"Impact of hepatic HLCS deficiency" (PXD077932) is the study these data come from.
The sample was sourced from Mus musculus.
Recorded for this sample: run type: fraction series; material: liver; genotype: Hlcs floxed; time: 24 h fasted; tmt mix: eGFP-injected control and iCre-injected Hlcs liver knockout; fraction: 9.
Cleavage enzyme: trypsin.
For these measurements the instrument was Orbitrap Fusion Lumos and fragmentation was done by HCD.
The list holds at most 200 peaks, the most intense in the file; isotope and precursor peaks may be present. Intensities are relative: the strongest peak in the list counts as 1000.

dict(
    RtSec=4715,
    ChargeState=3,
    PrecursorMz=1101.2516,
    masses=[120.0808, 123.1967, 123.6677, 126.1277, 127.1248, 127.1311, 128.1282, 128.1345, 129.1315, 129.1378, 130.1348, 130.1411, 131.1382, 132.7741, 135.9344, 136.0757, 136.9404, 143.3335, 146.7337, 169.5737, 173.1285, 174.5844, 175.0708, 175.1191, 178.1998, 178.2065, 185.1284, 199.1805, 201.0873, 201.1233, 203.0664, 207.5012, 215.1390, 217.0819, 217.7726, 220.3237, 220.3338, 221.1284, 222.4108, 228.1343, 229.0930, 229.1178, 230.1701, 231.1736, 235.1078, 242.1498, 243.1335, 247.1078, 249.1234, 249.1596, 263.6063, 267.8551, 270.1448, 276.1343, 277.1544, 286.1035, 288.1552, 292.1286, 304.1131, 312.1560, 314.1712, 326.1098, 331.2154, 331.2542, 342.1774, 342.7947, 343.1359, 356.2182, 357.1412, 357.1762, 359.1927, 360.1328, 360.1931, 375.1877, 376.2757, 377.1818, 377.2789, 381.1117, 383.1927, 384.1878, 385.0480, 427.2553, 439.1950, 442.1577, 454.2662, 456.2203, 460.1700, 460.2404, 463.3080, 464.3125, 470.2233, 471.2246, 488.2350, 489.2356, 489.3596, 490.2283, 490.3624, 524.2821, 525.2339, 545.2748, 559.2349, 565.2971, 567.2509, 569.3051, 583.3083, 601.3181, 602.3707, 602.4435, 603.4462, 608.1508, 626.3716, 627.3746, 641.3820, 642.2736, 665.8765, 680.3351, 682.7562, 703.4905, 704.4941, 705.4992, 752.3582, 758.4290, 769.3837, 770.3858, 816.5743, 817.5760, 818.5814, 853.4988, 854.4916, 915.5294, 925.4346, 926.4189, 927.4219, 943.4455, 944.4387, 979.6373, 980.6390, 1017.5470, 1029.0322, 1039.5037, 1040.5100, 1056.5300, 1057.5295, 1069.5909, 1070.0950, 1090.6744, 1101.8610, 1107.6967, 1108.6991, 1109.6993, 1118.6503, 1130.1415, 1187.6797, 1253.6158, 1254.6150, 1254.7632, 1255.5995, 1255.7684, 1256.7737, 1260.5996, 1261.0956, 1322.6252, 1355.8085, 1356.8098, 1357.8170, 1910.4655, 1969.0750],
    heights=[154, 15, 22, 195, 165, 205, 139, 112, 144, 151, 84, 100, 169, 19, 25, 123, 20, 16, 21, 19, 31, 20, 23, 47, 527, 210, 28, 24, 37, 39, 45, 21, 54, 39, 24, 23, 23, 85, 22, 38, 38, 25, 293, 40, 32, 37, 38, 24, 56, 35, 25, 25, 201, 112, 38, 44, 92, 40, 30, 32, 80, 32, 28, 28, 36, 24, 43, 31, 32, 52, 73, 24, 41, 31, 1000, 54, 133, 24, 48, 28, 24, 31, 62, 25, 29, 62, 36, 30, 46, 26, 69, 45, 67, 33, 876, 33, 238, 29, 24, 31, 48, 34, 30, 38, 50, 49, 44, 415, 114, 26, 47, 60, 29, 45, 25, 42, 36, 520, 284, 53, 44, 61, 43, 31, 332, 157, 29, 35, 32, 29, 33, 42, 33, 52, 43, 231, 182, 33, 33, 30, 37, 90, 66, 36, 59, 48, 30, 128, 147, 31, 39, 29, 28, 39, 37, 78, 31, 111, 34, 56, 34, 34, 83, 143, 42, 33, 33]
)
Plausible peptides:
1. SSIAELNNNIQSVSDTSSVTFQYLTLLK[TMT6plex] 99%
Modifications: a TMT 6/10/11-plex tag on K28
Molecular formula: C142[13C]4H238N35[15N]O50
Error: +1.1 ppm
Source protein: Fibrinogen beta chain (Fgb, Q8K0E8)
Protein positions: 115-142
Measured neutral mass: 3300.733 Da
Stretches of unproven order: Q11-V19
Assigned peaks:
376.2757  y1
489.3596  y2
602.4435  y3
703.4905  y4
816.5743  y5
979.6373  y6
1107.6967  y7
1254.7632  y8
1355.8085  y9
175.0708  b2
288.1552  b3
359.1927  b4
488.2350  b5
601.3181  b6
943.4455  b9
1056.5300  b10
1090.6744  y7-NH3
270.1448  b3-H2O
470.2233  b5-H2O
583.3083  b6-H2O
925.4346  b9-H2O
926.4189  b9-NH3
1039.5037  b10-NH3
1253.6158  b12-H2O
460.2404  a5
173.1285  internal SI-CO
185.1284  internal IA
201.0873  internal AE
201.1233  internal SI
203.0664  internal SD
215.1390  internal LT
217.0819  internal DT
221.1284  internal TF-CO
228.1343  internal LN
229.0930  internal NN
242.1498  internal IQ
243.1335  internal EL
249.1234  internal TF
249.1596  internal YL-CO
276.1343  internal FQ
277.1544  internal YL
286.1035  internal SDT-H2O
292.1286  internal QY
304.1131  internal SDT
314.1712  internal IAE
342.1774  internal LNN
343.1359  internal NNN
357.1762  internal ELN
375.1877  internal TSSV
377.1818  internal TFQ
427.2553  internal IAEL
439.1950  internal FQY
456.2203  internal LNNN
120.0808  imm(F)
136.0757  imm(Y)
230.1701  tag ion
126.1277  reporter ion
127.1248  reporter ion
127.1311  reporter ion
128.1282  reporter ion
128.1345  reporter ion
129.1315  reporter ion
129.1378  reporter ion
130.1348  reporter ion
130.1411  reporter ion
131.1382  reporter ion
231.1736  tag ion+i
377.2789  y1+i
471.2246  b5-H2O+i
489.2356  b5+i
490.3624  y2+i
603.4462  y3+i
704.4941  y4+i
705.4992  y4+2i
817.5760  y5+i
818.5814  y5+2i
927.4219  b9-NH3+i
980.6390  y6+i
1040.5100  b10-NH3+i
1057.5295  b10+i
1108.6991  y7+i
1109.6993  y7+2i
1254.6150  b12-H2O+i
1255.7684  y8+i
1256.7737  y8+2i